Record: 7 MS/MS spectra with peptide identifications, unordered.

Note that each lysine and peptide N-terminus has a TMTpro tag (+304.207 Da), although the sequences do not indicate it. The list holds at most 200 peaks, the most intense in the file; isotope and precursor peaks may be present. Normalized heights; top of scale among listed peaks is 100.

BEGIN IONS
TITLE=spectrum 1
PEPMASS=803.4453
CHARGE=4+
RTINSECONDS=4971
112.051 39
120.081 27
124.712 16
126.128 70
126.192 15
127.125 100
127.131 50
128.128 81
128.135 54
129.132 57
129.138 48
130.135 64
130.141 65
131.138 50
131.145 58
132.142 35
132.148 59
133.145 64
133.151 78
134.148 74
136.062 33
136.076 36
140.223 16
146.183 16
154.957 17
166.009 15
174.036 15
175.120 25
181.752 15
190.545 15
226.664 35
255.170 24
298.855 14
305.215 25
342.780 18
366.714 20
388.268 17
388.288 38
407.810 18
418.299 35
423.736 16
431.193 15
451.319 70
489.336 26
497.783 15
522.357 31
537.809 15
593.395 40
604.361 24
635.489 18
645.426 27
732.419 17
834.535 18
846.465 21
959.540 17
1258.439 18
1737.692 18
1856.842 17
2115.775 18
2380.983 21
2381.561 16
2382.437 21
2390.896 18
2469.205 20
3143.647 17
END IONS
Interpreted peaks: 451.319 y1 +K, 522.357 y2 +A, 593.395 y3 +A, 834.535 y5 +IQ, 604.361 b3 +AEV, 732.419 b4 +Q, 846.465 b5 +N, 959.540 b6 +L, 305.215 cleaved tag, 126.128 reporter ion, 127.125 reporter ion, 127.131 reporter ion, 128.128 reporter ion, 128.135 reporter ion, 129.132 reporter ion, 129.138 reporter ion, 130.135 reporter ion, 130.141 reporter ion, 131.138 reporter ion, 131.145 reporter ion, 132.142 reporter ion, 132.148 reporter ion, 133.145 reporter ion, 133.151 reporter ion, 134.148 reporter ion
Likeliest peptide: AEVQNLGGELVVSGVDSAM[Oxidation]SLIQAAK (0.90)

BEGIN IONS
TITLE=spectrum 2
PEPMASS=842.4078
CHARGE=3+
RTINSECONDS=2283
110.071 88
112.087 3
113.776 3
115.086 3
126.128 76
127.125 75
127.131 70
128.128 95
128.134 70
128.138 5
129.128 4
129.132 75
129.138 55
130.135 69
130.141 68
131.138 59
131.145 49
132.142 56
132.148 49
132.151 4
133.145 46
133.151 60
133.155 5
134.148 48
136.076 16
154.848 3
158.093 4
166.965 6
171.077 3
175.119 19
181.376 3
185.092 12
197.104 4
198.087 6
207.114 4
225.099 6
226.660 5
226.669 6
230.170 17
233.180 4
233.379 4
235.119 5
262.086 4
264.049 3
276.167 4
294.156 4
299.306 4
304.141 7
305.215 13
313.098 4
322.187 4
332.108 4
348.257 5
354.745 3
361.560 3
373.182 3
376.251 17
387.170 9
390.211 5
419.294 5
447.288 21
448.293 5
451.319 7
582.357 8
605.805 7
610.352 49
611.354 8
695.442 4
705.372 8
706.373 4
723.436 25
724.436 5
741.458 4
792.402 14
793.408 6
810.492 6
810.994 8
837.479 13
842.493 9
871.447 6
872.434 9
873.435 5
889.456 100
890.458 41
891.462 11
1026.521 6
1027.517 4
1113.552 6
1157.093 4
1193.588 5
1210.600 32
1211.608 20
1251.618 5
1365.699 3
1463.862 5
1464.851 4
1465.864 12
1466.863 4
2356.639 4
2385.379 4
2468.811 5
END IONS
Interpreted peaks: 175.119 y1 +R, 276.167 y2 +T, 390.211 y3 +N, 705.372 y6 +MAL, 792.402 y7 +S, 889.456 y8 +P, 1026.521 y9 +H, 1113.552 y10 +S, 1210.600 y11 +P, 605.805 y11++, 376.251 b1 +A, 447.288 b2 +A, 610.352 b3 +Y, 723.436 b4 +L, 837.479 b5 +N, 158.093 y1-NH3, 373.182 y3-NH3, 871.447 y8-H2O, 872.434 y8-NH3, 1251.618 b9-CH4SO, 348.257 a1, 419.294 a2, 582.357 a3, 695.442 a4, 185.092 internal PS, 197.104 internal SH-CO, 225.099 internal SH, 235.119 internal HP, 262.086 internal NM[Oxidation], 332.108 internal SED, 387.170 internal PSMA, 110.071 imm. H, 112.087 imm. R-NH3, 136.076 imm. Y, 305.215 cleaved tag, 126.128 reporter ion, 127.125 reporter ion, 127.131 reporter ion, 128.128 reporter ion, 128.134 reporter ion, 128.138 reporter ion, 129.128 reporter ion, 129.132 reporter ion, 129.138 reporter ion, 130.135 reporter ion, 130.141 reporter ion, 131.138 reporter ion, 131.145 reporter ion, 132.142 reporter ion, 132.148 reporter ion, 132.151 reporter ion, 133.145 reporter ion, 133.151 reporter ion, 133.155 reporter ion, 134.148 reporter ion, 448.293 b2 iso1, 611.354 b3 iso1, 706.373 y6 iso1, 724.436 b4 iso1, 793.408 y7 iso1, 873.435 y8-NH3 iso1, 890.458 y8 iso1, 891.462 y8 iso2, 1027.517 y9 iso1, 1211.608 y11 iso1
Likeliest peptide: AAYLNM[Oxidation]SEDPSHPSMALNTR (0.99)

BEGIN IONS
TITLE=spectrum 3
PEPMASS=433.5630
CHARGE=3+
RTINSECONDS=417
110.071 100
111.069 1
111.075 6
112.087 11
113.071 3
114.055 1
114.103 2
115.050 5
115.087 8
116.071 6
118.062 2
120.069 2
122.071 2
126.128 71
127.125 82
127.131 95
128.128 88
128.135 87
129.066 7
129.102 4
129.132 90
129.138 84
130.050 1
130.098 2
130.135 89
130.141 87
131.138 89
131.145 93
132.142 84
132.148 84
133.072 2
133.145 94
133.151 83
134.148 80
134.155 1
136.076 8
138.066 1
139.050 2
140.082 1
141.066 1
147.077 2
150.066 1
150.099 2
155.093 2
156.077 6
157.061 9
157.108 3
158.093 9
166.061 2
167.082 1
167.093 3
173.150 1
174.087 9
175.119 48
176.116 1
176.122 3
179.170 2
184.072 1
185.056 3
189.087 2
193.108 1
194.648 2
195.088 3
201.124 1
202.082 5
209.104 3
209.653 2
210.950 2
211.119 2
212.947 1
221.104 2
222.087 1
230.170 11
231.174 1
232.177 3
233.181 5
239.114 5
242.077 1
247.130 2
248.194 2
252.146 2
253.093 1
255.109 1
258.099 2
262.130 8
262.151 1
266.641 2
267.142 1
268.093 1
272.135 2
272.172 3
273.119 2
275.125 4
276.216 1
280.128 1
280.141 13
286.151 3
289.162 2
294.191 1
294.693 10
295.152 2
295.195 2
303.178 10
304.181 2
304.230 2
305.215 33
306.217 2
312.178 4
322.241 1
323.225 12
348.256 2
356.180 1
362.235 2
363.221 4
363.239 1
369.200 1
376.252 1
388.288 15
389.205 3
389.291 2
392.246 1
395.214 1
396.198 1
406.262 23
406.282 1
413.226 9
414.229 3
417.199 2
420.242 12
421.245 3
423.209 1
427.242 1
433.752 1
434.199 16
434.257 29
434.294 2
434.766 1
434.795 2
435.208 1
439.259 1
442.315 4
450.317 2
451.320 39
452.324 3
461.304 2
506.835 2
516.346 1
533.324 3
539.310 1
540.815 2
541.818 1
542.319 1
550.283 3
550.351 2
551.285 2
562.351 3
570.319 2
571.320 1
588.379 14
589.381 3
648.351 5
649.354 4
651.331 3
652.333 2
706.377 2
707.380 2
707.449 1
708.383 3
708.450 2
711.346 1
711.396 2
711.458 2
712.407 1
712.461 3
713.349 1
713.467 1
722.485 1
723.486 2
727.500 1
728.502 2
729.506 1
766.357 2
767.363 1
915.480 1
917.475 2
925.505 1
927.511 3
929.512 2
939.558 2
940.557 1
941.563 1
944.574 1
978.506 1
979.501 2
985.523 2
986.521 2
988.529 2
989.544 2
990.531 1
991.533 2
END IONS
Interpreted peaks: 175.119 y1 +R, 312.178 y2 +H, 413.226 y3 +T, 550.283 y4 +H, 651.331 y5 +T, 766.357 y6 +D, 420.242 b1 +D, 533.324 b2 +I, 648.351 b3 +D, 157.108 y1-H2O, 158.093 y1-NH3, 295.152 y2-NH3, 395.214 y3-H2O, 396.198 y3-NH3, 266.641 y4-H2O++, 392.246 a1, 110.071 imm. H, 112.087 imm. R-NH3, 305.215 cleaved tag, 126.128 reporter ion, 127.125 reporter ion, 127.131 reporter ion, 128.128 reporter ion, 128.135 reporter ion, 129.132 reporter ion, 129.138 reporter ion, 130.135 reporter ion, 130.141 reporter ion, 131.138 reporter ion, 131.145 reporter ion, 132.142 reporter ion, 132.148 reporter ion, 133.145 reporter ion, 133.151 reporter ion, 134.148 reporter ion, 134.155 reporter ion, 111.075 imm. H iso1, 176.122 y1 iso1, 267.142 y4-H2O++ iso1, 306.217 cleaved tag iso1, 414.229 y3 iso1, 421.245 b1 iso1, 551.285 y4 iso1, 649.354 b3 iso1, 652.333 y5 iso1, 767.363 y6 iso1
Likeliest peptide: DIDTHTHR (0.99)

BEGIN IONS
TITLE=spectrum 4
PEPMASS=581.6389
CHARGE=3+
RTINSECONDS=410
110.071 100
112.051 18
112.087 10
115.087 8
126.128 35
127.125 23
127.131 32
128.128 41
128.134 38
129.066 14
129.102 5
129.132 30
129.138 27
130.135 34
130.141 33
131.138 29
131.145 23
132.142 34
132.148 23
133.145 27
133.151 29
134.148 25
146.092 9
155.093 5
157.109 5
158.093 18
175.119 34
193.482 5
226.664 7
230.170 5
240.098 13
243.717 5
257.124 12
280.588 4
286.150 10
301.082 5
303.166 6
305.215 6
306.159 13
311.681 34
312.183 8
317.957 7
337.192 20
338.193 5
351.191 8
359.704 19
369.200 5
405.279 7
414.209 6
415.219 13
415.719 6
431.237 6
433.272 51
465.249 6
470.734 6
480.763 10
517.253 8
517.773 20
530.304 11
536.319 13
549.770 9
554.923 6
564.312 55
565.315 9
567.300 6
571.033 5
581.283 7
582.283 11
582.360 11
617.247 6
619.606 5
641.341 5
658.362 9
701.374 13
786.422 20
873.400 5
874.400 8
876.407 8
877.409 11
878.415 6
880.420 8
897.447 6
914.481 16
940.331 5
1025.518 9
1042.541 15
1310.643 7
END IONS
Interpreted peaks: 175.119 y1 +R, 431.237 y3 +QQ, 530.304 y4 +V, 658.362 y5 +Q, 786.422 y6 +Q, 914.481 y7 +Q, 1042.541 y8 +Q, 1310.643 y10 +MH, 433.272 b1 +Q, 564.312 b2 +M, 701.374 b3 +H, 351.191 b3++, 415.219 b4++ +Q, 157.109 y1-H2O, 158.093 y1-NH3, 286.150 y2-NH3, 414.209 y3-NH3, 641.341 y5-NH3, 897.447 y7-NH3, 1025.518 y8-NH3, 470.734 b5-NH3++, 405.279 a1, 536.319 a2, 257.124 internal QQ, 110.071 imm. H, 112.087 imm. R-NH3, 305.215 cleaved tag, 126.128 reporter ion, 127.125 reporter ion, 127.131 reporter ion, 128.128 reporter ion, 128.134 reporter ion, 129.132 reporter ion, 129.138 reporter ion, 130.135 reporter ion, 130.141 reporter ion, 131.138 reporter ion, 131.145 reporter ion, 132.142 reporter ion, 132.148 reporter ion, 133.145 reporter ion, 133.151 reporter ion, 134.148 reporter ion, 415.719 b4++ iso1, 565.315 b2 iso1
Likeliest peptide: QMHQQQQVQQR (0.99)

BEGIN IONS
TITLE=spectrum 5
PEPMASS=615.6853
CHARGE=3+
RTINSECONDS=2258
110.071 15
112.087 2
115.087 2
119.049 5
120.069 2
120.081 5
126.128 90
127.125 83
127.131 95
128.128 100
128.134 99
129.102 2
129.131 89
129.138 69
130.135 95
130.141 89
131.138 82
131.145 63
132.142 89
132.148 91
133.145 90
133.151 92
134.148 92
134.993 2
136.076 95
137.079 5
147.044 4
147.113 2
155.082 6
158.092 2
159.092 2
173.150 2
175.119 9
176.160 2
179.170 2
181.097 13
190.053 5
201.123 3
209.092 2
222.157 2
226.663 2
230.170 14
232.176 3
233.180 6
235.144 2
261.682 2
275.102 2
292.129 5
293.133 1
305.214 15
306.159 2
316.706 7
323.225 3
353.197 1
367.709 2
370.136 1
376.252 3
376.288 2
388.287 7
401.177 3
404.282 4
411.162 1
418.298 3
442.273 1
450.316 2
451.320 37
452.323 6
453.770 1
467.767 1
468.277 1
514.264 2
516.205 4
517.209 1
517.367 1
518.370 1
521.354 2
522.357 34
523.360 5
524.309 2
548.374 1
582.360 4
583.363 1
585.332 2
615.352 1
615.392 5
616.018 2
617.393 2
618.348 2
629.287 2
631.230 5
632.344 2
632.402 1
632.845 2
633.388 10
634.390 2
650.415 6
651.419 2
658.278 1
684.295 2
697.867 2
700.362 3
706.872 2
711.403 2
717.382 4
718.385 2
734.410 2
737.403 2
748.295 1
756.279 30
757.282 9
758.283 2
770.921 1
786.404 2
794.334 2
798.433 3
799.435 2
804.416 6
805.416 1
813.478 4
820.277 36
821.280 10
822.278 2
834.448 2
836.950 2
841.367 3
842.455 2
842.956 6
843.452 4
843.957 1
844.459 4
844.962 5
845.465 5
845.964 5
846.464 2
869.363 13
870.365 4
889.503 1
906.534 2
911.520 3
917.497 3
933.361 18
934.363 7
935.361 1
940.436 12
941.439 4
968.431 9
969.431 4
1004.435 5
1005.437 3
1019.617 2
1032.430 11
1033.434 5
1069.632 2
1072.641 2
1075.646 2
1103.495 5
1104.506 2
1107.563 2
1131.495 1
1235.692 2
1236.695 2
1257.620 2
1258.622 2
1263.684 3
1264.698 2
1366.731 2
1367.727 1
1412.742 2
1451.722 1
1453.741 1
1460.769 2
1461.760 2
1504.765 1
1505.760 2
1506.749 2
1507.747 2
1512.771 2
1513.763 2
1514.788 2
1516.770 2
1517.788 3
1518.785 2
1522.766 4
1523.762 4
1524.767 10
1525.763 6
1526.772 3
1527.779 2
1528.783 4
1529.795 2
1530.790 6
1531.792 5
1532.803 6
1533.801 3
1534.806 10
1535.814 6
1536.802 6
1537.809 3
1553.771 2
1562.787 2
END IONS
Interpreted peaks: 451.320 y1 +K, 582.360 y2 +M, 711.403 y3 +E, 798.433 y4 +S, 911.520 y5 +L, 376.252 b1 +A, 734.410 b4 +SRD, 367.709 b4++, 467.767 b6++ +SI, 524.309 b7++ +L, 1263.684 b9 +SE, 632.344 b9++, 697.867 b10++ +M, 717.382 b4-NH3, 804.416 b5-NH3, 917.497 b6-NH3, 1235.692 a9, 112.087 imm. R-NH3, 305.214 cleaved tag, 126.128 reporter ion, 127.125 reporter ion, 127.131 reporter ion, 128.128 reporter ion, 128.134 reporter ion, 129.131 reporter ion, 129.138 reporter ion, 130.135 reporter ion, 130.141 reporter ion, 131.138 reporter ion, 131.145 reporter ion, 132.142 reporter ion, 132.148 reporter ion, 133.145 reporter ion, 133.151 reporter ion, 134.148 reporter ion, 452.323 y1 iso1, 583.363 y2 iso1, 632.845 b9++ iso1, 718.385 b4-NH3 iso1, 799.435 y4 iso1, 805.416 b5-NH3 iso1, 1236.695 a9 iso1, 1264.698 b9 iso1
Likeliest peptide: ASRDSILSEMK (0.90)

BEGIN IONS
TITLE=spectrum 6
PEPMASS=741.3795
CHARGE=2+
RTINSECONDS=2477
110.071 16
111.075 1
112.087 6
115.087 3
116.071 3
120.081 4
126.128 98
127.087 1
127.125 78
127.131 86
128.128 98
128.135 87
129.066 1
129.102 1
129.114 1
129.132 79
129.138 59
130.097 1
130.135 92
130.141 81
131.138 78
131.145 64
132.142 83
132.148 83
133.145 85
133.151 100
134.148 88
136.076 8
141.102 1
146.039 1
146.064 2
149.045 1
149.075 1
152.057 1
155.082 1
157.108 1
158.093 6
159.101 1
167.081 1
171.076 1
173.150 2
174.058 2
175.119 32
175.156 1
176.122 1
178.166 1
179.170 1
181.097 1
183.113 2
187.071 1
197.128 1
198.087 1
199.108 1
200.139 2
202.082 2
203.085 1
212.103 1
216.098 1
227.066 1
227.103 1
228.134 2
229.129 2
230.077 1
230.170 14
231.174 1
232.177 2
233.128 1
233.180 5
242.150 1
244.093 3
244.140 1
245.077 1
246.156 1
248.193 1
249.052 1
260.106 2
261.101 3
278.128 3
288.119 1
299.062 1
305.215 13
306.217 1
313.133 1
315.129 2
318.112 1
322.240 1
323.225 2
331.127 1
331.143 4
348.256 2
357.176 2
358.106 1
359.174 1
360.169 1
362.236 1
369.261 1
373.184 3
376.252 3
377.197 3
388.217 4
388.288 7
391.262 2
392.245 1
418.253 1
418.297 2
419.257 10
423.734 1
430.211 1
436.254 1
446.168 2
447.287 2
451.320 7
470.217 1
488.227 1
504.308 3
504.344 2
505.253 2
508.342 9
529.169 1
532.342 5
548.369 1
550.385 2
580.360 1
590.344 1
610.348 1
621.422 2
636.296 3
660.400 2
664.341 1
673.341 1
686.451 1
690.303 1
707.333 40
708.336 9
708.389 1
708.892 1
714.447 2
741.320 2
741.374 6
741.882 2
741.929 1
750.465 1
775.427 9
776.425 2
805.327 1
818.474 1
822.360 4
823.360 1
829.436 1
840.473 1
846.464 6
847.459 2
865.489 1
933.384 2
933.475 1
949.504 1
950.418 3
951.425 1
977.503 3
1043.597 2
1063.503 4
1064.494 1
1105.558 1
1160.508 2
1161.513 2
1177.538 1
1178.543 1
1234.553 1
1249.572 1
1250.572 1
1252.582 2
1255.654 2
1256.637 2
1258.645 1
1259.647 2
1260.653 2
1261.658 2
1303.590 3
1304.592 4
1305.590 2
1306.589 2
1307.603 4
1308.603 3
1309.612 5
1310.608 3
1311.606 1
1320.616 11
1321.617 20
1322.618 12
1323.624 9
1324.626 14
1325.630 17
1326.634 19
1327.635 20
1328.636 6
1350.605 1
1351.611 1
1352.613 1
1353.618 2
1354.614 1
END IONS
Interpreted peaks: 175.119 y1 +R, 278.128 y2 +C, 377.197 y3 +V, 505.253 y4 +Q, 636.296 y5 +M, 707.333 y6 +A, 822.360 y7 +D, 950.418 y8 +Q, 1063.503 y9 +L, 419.257 b1 +N, 532.342 b2 +L, 660.400 b3 +Q, 775.427 b4 +D, 846.464 b5 +A, 977.503 b6 +M, 1105.558 b7 +Q, 157.108 y1-H2O, 158.093 y1-NH3, 261.101 y2-NH3, 360.169 y3-NH3, 488.227 y4-NH3, 690.303 y6-NH3, 805.327 y7-NH3, 933.384 y8-NH3, 829.436 b5-NH3, 391.262 a1, 504.344 a2, 818.474 a5, 949.504 a6, 315.129 internal QDA, 318.112 internal DAM, 331.143 internal AMQ, 357.176 internal LQD, 359.174 internal MQV, 430.211 internal AMQV, 446.168 internal QDAM, 112.087 imm. R-NH3, 129.114 imm. R, 305.215 cleaved tag, 126.128 reporter ion, 127.125 reporter ion, 127.131 reporter ion, 128.128 reporter ion, 128.135 reporter ion, 129.132 reporter ion, 129.138 reporter ion, 130.135 reporter ion, 130.141 reporter ion, 131.138 reporter ion, 131.145 reporter ion, 132.142 reporter ion, 132.148 reporter ion, 133.145 reporter ion, 133.151 reporter ion, 134.148 reporter ion, 176.122 y1 iso1, 306.217 cleaved tag iso1, 708.336 y6 iso1, 776.425 b4 iso1, 823.360 y7 iso1, 951.425 y8 iso1
Likeliest peptide: NLQDAMQVCR (0.99)

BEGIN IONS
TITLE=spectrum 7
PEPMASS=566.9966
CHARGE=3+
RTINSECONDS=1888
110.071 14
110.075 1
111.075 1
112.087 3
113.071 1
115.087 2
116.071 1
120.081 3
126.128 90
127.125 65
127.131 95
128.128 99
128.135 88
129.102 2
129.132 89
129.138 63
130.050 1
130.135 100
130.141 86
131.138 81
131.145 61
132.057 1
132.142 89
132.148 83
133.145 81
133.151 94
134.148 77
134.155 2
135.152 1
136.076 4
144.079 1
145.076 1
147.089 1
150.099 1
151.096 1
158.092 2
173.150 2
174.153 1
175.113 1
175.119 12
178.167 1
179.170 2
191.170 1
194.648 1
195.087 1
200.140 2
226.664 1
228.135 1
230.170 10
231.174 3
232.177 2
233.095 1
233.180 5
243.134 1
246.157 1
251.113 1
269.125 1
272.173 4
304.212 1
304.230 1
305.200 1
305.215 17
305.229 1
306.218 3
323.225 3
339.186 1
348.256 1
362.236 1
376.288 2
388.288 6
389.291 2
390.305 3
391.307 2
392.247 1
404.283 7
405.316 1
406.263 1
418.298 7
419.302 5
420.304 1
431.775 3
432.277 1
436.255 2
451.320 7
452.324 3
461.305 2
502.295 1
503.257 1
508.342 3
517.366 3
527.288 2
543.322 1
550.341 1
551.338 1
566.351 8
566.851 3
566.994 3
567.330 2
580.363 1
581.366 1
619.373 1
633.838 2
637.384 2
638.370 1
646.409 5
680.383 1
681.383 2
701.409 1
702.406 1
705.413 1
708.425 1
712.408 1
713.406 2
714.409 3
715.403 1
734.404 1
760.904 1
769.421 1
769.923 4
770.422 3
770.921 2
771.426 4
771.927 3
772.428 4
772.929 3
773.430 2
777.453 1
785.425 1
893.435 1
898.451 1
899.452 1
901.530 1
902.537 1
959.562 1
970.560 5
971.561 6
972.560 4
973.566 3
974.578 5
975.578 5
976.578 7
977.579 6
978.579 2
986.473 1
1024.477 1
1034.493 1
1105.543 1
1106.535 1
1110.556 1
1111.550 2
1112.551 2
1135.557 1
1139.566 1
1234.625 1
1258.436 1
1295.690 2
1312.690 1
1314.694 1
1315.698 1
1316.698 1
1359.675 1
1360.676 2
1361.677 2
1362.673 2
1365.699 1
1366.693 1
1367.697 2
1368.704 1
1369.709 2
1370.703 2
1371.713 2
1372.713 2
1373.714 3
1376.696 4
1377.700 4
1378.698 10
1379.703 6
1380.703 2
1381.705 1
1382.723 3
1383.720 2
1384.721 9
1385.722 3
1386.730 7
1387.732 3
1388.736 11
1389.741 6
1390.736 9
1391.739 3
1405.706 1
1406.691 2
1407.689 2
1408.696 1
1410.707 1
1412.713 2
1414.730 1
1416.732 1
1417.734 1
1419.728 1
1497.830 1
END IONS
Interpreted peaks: 451.320 y1 +K, 508.342 y2 +G, 637.384 y3 +E, 527.288 y6++ +MER, 1295.690 y8 +IE, 404.283 b1 +V, 517.366 b2 +I, 646.409 b3 +E, 777.453 b4 +M, 619.373 y3-H2O, 376.288 a1, 566.994 parent+++, 112.087 imm. R-NH3, 305.215 cleaved tag, 126.128 reporter ion, 127.125 reporter ion, 127.131 reporter ion, 128.128 reporter ion, 128.135 reporter ion, 129.132 reporter ion, 129.138 reporter ion, 130.135 reporter ion, 130.141 reporter ion, 131.138 reporter ion, 131.145 reporter ion, 132.142 reporter ion, 132.148 reporter ion, 133.145 reporter ion, 133.151 reporter ion, 134.148 reporter ion, 134.155 reporter ion, 135.152 reporter ion, 306.218 cleaved tag iso1, 452.324 y1 iso1, 567.330 parent+++ iso1
Likeliest peptide: VIEMEREGK (0.90)

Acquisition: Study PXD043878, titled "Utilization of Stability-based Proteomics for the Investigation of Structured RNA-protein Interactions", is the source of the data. The sample is from Homo sapiens. Conditions of this sample: strain: LNCaP; material: nuclear lysate. Protease for the digest: trypsin. Instrument: Orbitrap Exploris 480 (fragmentation by HCD).